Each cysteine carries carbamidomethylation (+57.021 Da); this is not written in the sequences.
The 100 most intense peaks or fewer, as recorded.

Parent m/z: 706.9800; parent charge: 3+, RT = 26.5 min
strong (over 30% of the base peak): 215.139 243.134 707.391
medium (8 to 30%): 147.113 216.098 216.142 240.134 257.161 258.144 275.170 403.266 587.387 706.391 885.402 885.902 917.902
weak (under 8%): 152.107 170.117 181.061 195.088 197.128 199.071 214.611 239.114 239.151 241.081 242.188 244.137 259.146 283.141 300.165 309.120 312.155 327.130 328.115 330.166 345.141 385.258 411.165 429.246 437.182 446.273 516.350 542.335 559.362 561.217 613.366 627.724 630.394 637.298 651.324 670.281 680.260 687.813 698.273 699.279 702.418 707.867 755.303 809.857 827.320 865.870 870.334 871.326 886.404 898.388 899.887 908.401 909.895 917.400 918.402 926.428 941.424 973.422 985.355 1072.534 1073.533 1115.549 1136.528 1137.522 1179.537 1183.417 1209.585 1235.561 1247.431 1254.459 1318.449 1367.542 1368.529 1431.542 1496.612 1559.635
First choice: no peptide assigned
Observed mass: 2117.918 Da

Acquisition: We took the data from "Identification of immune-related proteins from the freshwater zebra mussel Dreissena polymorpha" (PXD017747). The sample originates from Dreissena polymorpha. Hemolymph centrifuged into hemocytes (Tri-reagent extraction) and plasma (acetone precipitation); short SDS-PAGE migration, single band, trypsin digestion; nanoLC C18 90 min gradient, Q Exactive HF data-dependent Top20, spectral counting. The peptides come from proteins digested with trypsin. Data were collected on Q Exactive HF.